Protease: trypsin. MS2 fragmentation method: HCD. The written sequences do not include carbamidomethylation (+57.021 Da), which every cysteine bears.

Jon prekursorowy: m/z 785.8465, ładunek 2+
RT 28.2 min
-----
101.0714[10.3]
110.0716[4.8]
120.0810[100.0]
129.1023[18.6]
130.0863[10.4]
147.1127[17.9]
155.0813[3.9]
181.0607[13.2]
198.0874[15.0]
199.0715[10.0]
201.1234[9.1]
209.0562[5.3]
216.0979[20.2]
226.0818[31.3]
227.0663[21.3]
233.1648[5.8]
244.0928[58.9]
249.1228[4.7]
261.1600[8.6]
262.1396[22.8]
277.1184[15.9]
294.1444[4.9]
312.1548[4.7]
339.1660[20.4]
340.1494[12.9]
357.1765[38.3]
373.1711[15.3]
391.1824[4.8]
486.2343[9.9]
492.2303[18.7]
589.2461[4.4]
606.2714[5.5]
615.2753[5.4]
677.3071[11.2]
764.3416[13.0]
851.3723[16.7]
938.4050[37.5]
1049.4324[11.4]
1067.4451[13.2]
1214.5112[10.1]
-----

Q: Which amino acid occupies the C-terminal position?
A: Lysine [K].

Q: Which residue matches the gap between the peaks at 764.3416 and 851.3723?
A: For a gap of 87.0307, the match is serine (S), with residue mass 87.0320.

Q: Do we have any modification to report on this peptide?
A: No, there is none to report.

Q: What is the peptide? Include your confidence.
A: QDLFESSSANTEDK
ID confidence: near certain, 99%
Could also be: none in contention

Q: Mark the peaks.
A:
y1 147.1127
y2 262.1396
y3 391.1824
y4 492.2303
y5 606.2714
y6 677.3071
y7 764.3416
y8 851.3723
y9 938.4050
y10 1067.4451
y11 1214.5112
b2 244.0928
b3 357.1765
y1-H2O 129.1023
y1-NH3 130.0863
y3-H2O 373.1711
y5-NH3 589.2461
y10-H2O 1049.4324
b2-H2O 226.0818
b2-NH3 227.0663
b3-H2O 339.1660
b3-NH3 340.1494
b4-H2O 486.2343
b5-H2O 615.2753
a1 101.0714
a2 216.0979
int. LF-CO 233.1648
int. FE-CO 249.1228
int. LF 261.1600
int. FE 277.1184
F immonium 120.0810